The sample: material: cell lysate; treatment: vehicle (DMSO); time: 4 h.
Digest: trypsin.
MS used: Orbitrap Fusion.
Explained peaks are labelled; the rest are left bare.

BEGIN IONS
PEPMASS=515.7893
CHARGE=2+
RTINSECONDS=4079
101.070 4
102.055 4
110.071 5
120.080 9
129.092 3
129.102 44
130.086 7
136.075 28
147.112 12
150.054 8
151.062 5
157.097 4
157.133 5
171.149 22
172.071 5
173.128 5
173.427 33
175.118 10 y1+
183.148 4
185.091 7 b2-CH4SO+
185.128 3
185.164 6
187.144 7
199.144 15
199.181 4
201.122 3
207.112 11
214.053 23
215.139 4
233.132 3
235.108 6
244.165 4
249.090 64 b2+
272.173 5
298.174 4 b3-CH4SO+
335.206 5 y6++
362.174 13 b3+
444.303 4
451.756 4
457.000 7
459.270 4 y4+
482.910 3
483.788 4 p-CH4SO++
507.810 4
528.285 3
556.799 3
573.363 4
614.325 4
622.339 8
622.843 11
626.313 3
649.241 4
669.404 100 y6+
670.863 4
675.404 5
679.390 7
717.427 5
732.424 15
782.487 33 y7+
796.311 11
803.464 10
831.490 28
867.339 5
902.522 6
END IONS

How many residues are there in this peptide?
9 residues.

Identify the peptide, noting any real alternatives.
{"TM[+15.9949]IPINAVR": "95%"}

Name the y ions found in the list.
y1, y4, y6 and y7.

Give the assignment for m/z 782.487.
The peak at m/z 782.487 is the ion y7+, which here means the last 7 residues (IPINAVR), charge 1+.

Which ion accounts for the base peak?
m/z 669.404 is y6+: the last 6 residues (PINAVR), charge 1+.